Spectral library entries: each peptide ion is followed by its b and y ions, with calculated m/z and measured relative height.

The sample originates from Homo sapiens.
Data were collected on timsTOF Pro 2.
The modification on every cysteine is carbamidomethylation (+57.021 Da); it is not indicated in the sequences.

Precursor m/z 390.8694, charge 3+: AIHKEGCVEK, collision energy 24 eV
MZ = 276.155 | rel = 38 | ion = y2+
MZ = 322.187 | rel = 65 | ion = b3+
MZ = 375.224 | rel = 56 | ion = y3+
MZ = 398.692 | rel = 100 | ion = b7++
MZ = 425.210 | rel = 30 | ion = y7++
MZ = 450.282 | rel = 15 | ion = b4+
MZ = 493.740 | rel = 49 | ion = y8++
MZ = 535.254 | rel = 63 | ion = y4+
MZ = 592.276 | rel = 19 | ion = y5+
MZ = 636.346 | rel = 31 | ion = b6+
MZ = 721.319 | rel = 57 | ion = y6+
MZ = 796.377 | rel = 37 | ion = b7+
MZ = 849.413 | rel = 65 | ion = y7+

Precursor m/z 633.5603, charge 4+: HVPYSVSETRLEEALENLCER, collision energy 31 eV
MZ = 237.135 | rel = 7 | ion = b2+
MZ = 304.162 | rel = 17 | ion = y2+
MZ = 385.695 | rel = 37 | ion = b7++
MZ = 464.192 | rel = 100 | ion = y3+
MZ = 497.251 | rel = 31 | ion = b4+
MZ = 577.276 | rel = 33 | ion = y4+
MZ = 584.283 | rel = 8 | ion = b5+
MZ = 683.351 | rel = 50 | ion = b6+
MZ = 691.319 | rel = 47 | ion = y5+
MZ = 699.854 | rel = 25 | ion = b12++
MZ = 764.376 | rel = 74 | ion = b13++
MZ = 770.383 | rel = 31 | ion = b7+
MZ = 799.894 | rel = 36 | ion = b14++
MZ = 820.362 | rel = 53 | ion = y6+
MZ = 856.436 | rel = 56 | ion = b15++
MZ = 899.426 | rel = 36 | ion = b8+
MZ = 924.941 | rel = 31 | ion = y15++
MZ = 933.446 | rel = 16 | ion = y7+
MZ = 974.476 | rel = 39 | ion = y16++
MZ = 1099.523 | rel = 8 | ion = y18++
MZ = 1197.584 | rel = 20 | ion = y20++
MZ = 1262.568 | rel = 15 | ion = y10+

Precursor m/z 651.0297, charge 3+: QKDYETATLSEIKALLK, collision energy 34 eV
MZ = 260.197 | rel = 78 | ion = y2+
MZ = 343.252 | rel = 33 | ion = y6++
MZ = 372.188 | rel = 20 | ion = b3+
MZ = 373.281 | rel = 21 | ion = y3+
MZ = 383.174 | rel = 100 | ion = b6++
MZ = 444.318 | rel = 44 | ion = y4+
MZ = 451.289 | rel = 19 | ion = y8++
MZ = 469.217 | rel = 19 | ion = b8++
MZ = 535.251 | rel = 19 | ion = b4+
MZ = 569.275 | rel = 34 | ion = b10++
MZ = 572.413 | rel = 47 | ion = y5+
MZ = 593.874 | rel = 29 | ion = y11++
MZ = 685.497 | rel = 19 | ion = y6+
MZ = 765.341 | rel = 60 | ion = b6+
MZ = 790.451 | rel = 31 | ion = y14++
MZ = 814.540 | rel = 33 | ion = y7+
MZ = 846.446 | rel = 17 | ion = b15++
MZ = 847.964 | rel = 25 | ion = y15++
MZ = 901.572 | rel = 44 | ion = y8+
MZ = 912.012 | rel = 48 | ion = y16++
MZ = 937.426 | rel = 22 | ion = b8+
MZ = 1014.656 | rel = 25 | ion = y9+

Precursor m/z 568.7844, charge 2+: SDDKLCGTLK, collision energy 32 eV
MZ = 203.066 | rel = 100 | ion = b2+
MZ = 260.197 | rel = 17 | ion = y2+
MZ = 318.093 | rel = 28 | ion = b3+
MZ = 418.266 | rel = 19 | ion = y4+
MZ = 578.297 | rel = 49 | ion = y5+
MZ = 691.381 | rel = 33 | ion = y6+
MZ = 934.503 | rel = 18 | ion = y8+

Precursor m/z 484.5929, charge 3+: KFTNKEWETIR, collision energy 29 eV
MZ = 288.203 | rel = 29 | ion = y2+
MZ = 389.251 | rel = 58 | ion = y3+
MZ = 481.259 | rel = 10 | ion = y7++
MZ = 491.261 | rel = 23 | ion = b4+
MZ = 518.293 | rel = 100 | ion = y4+
MZ = 538.280 | rel = 9 | ion = y8++
MZ = 662.338 | rel = 24 | ion = y10++
MZ = 704.373 | rel = 24 | ion = y5+
MZ = 833.415 | rel = 74 | ion = y6+
MZ = 961.510 | rel = 9 | ion = y7+
MZ = 1075.553 | rel = 34 | ion = y8+
MZ = 1176.601 | rel = 9 | ion = y9+